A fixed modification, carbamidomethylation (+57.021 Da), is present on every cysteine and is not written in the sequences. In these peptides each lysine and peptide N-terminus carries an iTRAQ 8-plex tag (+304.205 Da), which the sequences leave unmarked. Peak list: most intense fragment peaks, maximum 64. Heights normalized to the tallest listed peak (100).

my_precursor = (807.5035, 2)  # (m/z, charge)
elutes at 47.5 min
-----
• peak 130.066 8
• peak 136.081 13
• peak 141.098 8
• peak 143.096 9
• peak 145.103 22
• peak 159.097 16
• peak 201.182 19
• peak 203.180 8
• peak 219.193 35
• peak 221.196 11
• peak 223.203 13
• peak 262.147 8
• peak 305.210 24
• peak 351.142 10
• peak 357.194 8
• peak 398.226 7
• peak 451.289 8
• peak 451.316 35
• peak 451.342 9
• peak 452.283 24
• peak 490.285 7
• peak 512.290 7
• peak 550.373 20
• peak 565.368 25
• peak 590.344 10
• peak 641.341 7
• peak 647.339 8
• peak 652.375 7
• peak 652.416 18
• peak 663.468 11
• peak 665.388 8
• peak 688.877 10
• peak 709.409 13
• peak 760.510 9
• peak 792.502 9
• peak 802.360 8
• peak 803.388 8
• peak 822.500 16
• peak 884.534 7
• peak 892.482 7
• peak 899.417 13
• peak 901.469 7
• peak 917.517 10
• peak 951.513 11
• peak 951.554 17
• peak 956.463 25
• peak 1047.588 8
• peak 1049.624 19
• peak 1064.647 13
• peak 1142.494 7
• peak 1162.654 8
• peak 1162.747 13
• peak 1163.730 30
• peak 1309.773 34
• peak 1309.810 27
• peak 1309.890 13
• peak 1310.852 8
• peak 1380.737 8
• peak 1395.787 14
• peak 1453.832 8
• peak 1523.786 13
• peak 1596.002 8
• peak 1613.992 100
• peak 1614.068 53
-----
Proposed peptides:
1. FLSGLELVK (confidence 0.99)
Molecular formula: C62[13C]14H128N16[15N]2O19; Mass error: -5.5 ppm; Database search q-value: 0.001; From protein: non-specific serine/threonine protein kinase (TP53RK, A0ABI7YIA9); Location: 32-40; Organism: Felis catus
Fragment assignments: 451.316 y1+, 565.368 b2+, 452.283 b1+, 305.210 cleaved tag, 951.554 b6+, 822.500 b5+, 709.409 b4+, 1064.647 b7+, 1162.747 y8+, 663.468 y3+, 792.502 y4+

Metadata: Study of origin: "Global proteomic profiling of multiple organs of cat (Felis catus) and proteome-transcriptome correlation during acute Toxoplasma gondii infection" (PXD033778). The sample derives from Felis catus. Protein cleavage by trypsin. Instrument of acquisition: TripleTOF 5600.